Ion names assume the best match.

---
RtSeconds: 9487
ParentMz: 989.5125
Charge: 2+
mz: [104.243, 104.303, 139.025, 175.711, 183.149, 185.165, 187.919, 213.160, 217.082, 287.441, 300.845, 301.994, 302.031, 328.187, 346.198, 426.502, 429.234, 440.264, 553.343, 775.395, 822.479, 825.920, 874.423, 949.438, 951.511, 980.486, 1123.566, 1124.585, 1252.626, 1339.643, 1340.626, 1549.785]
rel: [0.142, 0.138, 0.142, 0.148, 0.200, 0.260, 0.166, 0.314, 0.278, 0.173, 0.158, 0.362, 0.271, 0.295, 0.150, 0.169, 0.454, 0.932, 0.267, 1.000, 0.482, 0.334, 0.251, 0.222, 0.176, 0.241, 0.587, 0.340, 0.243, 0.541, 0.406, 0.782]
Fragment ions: y4 (440.264) | y5 +L (553.343) | y8 +PAT (822.479) | y9 +E (951.511) | y11 +GD (1123.566) | y12 +E (1252.626) | y13 +S (1339.643) | y15 +PL (1549.785) | y15(2+) (775.395) | y16(2+) +T (825.920) | b2 +VL (213.160) | b3 +D (328.187) | b4 +T (429.234) | y17-H2O(2+) (874.423) | a2 (185.165) | precursor-H2O(2+) (980.486) | internal DT (217.082)
Putative IDs:
1. VLDTPLSEGDEPATLPAPR 99%
Modified residues: none
Elemental formula: C86H140N22O31
Bond coverage: 10 of 18
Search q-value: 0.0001
From protein: Isoform 2 of Spectrin beta chain, erythrocytic (SPTB, P11277-2)
Position in protein: 2155-2173
Protein's organism: Homo sapiens
Measured neutral mass: 1977.010 Da

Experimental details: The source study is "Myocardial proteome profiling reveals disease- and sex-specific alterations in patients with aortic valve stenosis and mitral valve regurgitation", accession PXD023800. The biological source of the sample is Homo sapiens. The digest was prepared with trypsin. Peptides were fragmented with HCD.